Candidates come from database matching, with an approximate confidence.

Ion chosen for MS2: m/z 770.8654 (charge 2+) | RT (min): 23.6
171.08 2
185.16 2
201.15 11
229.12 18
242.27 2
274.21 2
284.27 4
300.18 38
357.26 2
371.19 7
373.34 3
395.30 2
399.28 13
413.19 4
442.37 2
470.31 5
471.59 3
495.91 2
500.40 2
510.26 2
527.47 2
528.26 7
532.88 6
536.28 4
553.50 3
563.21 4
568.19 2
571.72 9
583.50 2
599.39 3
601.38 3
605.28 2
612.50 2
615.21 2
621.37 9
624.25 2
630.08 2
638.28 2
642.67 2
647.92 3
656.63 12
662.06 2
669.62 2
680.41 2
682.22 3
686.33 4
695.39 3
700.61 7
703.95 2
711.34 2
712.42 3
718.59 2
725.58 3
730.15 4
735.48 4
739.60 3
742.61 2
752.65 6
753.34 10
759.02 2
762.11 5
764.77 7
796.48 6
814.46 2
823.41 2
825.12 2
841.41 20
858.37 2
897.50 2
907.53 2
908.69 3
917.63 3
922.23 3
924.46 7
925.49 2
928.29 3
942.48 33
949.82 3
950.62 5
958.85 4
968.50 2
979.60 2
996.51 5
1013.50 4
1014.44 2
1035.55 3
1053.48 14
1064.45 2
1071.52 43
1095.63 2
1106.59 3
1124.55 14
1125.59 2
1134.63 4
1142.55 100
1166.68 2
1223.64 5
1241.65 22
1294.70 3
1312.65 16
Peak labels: 284.27 (y(2)), 413.19 (y(3)), 528.26 (y(4)), 841.41 (y(7)), 942.48 (y(8)), 1071.52 (y(9)), 536.28 (y(9)²⁺), 1142.55 (y(10)), 571.72 (y(10)²⁺), 1241.65 (y(11)), 621.37 (y(11)²⁺), 1312.65 (y(12)), 229.12 (b(2)), 300.18 (b(3)), 399.28 (b(4)), 470.31 (b(5)), 599.39 (b(6)), 1013.50 (b(10)), 395.30 (y(3)-H2O), 638.28 (y(5)-H2O), 924.46 (y(8)-H2O), 1053.48 (y(9)-H2O), 1124.55 (y(10)-H2O), 1223.64 (y(11)-H2O), 1294.70 (y(12)-H2O), 996.51 (b(10)-NH3), 201.15 (a(2)), 371.19 (a(4)), 753.34 (y(6)-NH3 or b(8)-H2O), 1014.44 (b(10) 13C)
Rank 1: DIAVAETANQDEHK [secure]
Mods: none | Molecular formula: C63H101N19O26 | Calculated monoisotopic mass: 1539.7165 Da | Bond coverage: 9 of 13 | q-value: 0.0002 | Observed mass: 1539.716 Da | Order not fixed by the main ion series: D1-I2, A8-Q10, H13-K14

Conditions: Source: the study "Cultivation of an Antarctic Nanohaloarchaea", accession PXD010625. Sample details: run type: fraction series; organism: Candidatus Nanohaloarchaeum antarcticus with Halorubrum lacusprofundi (enrichment co-culture); material: cells (whole cell protein extract); extract: SDS-PAGE gel slice, in-gel trypsin digest; fraction: gel slice 52-95 kDa. Peptides were produced with trypsin as the protease. Acquired on Orbitrap Fusion Lumos. MS2 resolution: low (0.5 m/z tolerance).